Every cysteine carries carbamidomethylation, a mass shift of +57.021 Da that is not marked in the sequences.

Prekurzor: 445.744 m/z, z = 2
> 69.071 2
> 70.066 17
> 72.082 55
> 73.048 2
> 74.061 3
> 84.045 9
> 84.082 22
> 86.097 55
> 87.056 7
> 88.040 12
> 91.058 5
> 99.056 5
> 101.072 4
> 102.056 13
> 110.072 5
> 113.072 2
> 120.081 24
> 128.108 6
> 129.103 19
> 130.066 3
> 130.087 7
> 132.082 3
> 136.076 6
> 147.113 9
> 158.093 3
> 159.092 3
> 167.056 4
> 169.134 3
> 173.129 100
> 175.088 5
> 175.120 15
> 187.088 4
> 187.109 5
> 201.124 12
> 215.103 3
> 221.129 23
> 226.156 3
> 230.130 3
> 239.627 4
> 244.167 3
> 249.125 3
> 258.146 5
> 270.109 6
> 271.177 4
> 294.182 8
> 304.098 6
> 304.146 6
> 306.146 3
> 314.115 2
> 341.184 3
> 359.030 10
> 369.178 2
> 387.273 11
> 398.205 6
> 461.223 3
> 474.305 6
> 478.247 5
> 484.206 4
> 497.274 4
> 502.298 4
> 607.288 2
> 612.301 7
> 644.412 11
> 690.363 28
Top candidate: SIGMDVLR
Probability: 99%
Formula: C37H67N11O12S | Matched intensity: 49% | Bonds covered: 5 of 7 | Neutral mass: 889.473 Da | Order not shown by the fragments: S1-I2, V6-L7
Ion assignments: imm V at 72.082; imm L/I at 86.097; imm D at 88.040; y1-17 at 158.093; a2 at 173.129; y1 at 175.120; internal DV-28 at 187.109; b2 at 201.124; internal DV at 215.103; b3 at 258.146; y2-17 at 271.177; internal GMD at 304.098; y3 at 387.273; y4 at 502.298; y6 at 690.363

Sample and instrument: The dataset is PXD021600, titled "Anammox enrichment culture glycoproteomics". The study covers Candidatus Kuenenia stuttgartensis and Candidatus Brocadia sapporoensis. Sample conditions: material: enrichment culture biomass. enzyme=trypsin. The instrument was Q Exactive, and the fragmentation method was HCD.